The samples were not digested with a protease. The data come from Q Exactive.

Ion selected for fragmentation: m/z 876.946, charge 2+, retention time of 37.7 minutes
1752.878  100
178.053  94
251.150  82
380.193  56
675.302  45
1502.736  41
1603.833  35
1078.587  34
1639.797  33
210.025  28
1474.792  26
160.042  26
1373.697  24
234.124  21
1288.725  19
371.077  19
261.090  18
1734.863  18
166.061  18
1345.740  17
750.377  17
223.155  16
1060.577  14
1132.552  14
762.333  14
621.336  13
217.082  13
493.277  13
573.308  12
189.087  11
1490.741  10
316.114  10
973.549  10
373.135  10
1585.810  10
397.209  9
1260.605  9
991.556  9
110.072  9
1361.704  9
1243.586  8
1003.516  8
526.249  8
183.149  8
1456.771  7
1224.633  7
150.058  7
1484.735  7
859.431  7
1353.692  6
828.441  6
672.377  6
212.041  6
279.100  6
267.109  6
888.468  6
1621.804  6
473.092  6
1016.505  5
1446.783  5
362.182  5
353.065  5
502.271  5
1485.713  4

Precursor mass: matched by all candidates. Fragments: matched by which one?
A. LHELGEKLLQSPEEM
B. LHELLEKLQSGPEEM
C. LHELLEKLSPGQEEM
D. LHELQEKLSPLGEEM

Option D. Matching b and y ions: 12 for A, 12 for B, 12 for C and 21 for D.

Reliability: high, 99%
Peaks accounted for:
- y1, 150.058
- y2, 279.100
- y6, 675.302
- y7, 762.333
- y9, 1003.516
- y10, 1132.552
- y11, 1260.605
- y12, 1373.697
- y13, 1502.736
- y14, 1639.797
- b2, 251.150
- b3, 380.193
- b4, 493.277
- b5, 621.336
- b6, 750.377
- b8, 991.556
- b9, 1078.587
- b11, 1288.725
- b12, 1345.740
- b13, 1474.792
- b14, 1603.833
- y2-H2O, 261.090
- y11-NH3, 1243.586
- y13-H2O, 1484.735
- y13-NH3, 1485.713
- b3-H2O, 362.182
- b8-H2O, 973.549
- b9-H2O, 1060.577
- b13-H2O, 1456.771
- b14-H2O, 1585.810
- a2, 223.155
- precursor, 1752.878
- internal HE, 267.109
- internal GEE, 316.114
- internal PLGE, 397.209
- internal PLGEE, 526.249
- Imm-H, 110.072